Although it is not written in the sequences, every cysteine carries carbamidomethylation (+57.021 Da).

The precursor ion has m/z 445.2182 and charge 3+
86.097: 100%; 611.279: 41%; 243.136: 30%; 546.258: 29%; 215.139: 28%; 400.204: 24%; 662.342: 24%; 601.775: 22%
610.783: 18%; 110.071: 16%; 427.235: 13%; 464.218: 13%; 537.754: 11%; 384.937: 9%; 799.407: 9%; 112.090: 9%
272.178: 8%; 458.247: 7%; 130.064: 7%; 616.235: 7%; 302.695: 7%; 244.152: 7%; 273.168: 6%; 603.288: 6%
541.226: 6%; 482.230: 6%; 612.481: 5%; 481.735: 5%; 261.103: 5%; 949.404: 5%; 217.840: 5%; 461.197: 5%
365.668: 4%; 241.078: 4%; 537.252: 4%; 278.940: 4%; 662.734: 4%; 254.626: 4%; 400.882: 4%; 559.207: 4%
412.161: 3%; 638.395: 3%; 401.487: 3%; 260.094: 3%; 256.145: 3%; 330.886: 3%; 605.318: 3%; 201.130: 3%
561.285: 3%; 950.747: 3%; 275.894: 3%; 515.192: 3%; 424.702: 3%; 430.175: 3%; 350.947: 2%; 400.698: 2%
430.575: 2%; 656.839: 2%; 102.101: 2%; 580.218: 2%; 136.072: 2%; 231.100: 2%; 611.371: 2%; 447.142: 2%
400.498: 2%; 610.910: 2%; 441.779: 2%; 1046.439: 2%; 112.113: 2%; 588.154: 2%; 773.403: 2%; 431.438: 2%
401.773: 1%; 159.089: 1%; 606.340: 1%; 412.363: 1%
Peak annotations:
86.10	L/I immonium
110.07	H immonium
215.14	a2
243.14	b2
400.20	y6²⁺
412.16	int(EYH-H2O)
430.18	int(EYH)
458.25	y3
481.74	y7²⁺
537.25	y8-H2O²⁺
546.26	y8²⁺
601.78	y9-H2O²⁺
605.32	y4
610.78	y9²⁺
662.34	y5
799.41	y6
Proposed peptides: {"LEEYHGFWPR": "very strong"}
Formula: C64H84N16O16
Theoretical neutral mass: 1332.6251 Da
Error: +5.7 ppm
Intensity explained: 54%
Bond coverage: 7 of 9
Residues the ladder does not order: W8-R10

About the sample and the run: The digestion used trypsin. For these spectra the fragmentation method was CID.